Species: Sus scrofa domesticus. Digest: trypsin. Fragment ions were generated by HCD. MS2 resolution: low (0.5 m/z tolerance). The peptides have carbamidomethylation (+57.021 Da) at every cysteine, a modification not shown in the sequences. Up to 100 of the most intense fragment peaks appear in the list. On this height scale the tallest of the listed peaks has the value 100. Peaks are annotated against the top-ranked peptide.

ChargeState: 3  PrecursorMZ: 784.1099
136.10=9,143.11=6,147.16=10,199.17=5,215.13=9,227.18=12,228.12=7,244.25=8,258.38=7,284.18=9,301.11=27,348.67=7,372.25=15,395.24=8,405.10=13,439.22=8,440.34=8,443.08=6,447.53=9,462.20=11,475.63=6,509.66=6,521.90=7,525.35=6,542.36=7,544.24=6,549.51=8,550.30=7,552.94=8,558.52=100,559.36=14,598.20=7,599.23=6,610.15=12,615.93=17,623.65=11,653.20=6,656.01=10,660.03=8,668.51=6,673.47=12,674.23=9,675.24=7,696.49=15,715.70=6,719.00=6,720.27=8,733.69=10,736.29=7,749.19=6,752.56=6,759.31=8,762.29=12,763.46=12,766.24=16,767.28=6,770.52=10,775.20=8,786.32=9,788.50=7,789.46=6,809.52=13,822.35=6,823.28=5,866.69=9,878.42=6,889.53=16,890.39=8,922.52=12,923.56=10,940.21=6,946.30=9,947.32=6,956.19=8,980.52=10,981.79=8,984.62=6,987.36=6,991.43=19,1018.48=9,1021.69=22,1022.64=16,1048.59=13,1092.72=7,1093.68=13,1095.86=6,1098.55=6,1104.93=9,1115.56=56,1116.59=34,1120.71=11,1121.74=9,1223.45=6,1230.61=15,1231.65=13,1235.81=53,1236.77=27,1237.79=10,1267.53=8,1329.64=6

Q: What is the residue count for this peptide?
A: Residue count: 21.

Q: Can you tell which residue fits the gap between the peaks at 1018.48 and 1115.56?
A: The residue mass of proline (P) is 97.05, which matches the gap of 97.08.

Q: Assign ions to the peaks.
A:
147.16	y1 +K
544.24	y4 +RLQ
673.47	y5 +E
788.50	y6 +D
889.53	y7 +T
1018.48	y8 +E
1115.56	y9 +P
558.52	y9^2
1230.61	y10 +D
615.93	y10^2
1329.64	y11 +V
991.43	y17^2
1104.93	y19^2 +LN
143.11	b2 +AA
696.49	b7
809.52	b8 +L
922.52	b9 +L
1021.69	b10 +V
1120.71	b11 +V
1235.81	b12 +D
1098.55	y9-NH3
1093.68	b20-H2O^2
890.39	y7 isotope
1022.64	b10 isotope
1116.59	y9 isotope
1121.74	b11 isotope
1231.65	y10 isotope
1236.77	b12 isotope

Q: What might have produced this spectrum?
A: AALNAVRLLVVDPETDERLQK - 0.99

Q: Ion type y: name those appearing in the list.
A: y1, y4, y5, y6, y7, y8, y9, y10, y11, y17 and y19.